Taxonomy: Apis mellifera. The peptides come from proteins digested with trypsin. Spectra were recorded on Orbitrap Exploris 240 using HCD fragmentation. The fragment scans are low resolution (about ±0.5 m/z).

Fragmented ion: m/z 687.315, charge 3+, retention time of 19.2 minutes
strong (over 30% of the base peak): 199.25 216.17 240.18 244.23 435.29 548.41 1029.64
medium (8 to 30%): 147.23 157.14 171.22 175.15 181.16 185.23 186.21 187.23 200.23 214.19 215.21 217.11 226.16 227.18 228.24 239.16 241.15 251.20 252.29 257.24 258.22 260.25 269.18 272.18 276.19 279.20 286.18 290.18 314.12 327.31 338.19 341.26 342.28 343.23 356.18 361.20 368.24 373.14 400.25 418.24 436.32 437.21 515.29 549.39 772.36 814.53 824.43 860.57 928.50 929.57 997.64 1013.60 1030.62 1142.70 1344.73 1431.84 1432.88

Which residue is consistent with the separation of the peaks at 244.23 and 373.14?
They sit 128.91 apart, and that matches glutamate (E) (residue mass 129.04).

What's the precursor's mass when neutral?
2058.923 Da, from (m/z − 1.00728) × 3.

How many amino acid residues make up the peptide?
The peptide is 17 residues long.

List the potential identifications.
NEEQQSSDITNEHLPYR
Est. probability: 99%
Alternatives: -

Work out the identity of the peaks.
175.15,y1
338.19,y2
435.29,y3
548.41,y4
343.23,y5(2+)
814.53,y6
928.50,y7
1029.64,y8
515.29,y8(2+)
1142.70,y9
1344.73,y11
1431.84,y12
244.23,b2
373.14,b3
157.14,y1-18
418.24,y3-17
226.16,b2-18
227.18,b2-17
356.18,b3-17
216.17,a2
436.32,y3+i
549.39,y4+i
929.57,y7+i
1030.62,y8+i
1432.88,y12+i

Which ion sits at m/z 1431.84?
Peak m/z 1431.84 -> y12: the last 12 residues (SSDITNEHLPYR), charge 1+.

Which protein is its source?
Bee antiviral protein-1 (bap-1, A0A222LPT2), residues 339 to 355 (not unique: other genes encoding it, 1).

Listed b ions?
b2 and b3.

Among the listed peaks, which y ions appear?
y1, y2, y3, y4, y5, y6, y7, y8, y9, y11 and y12.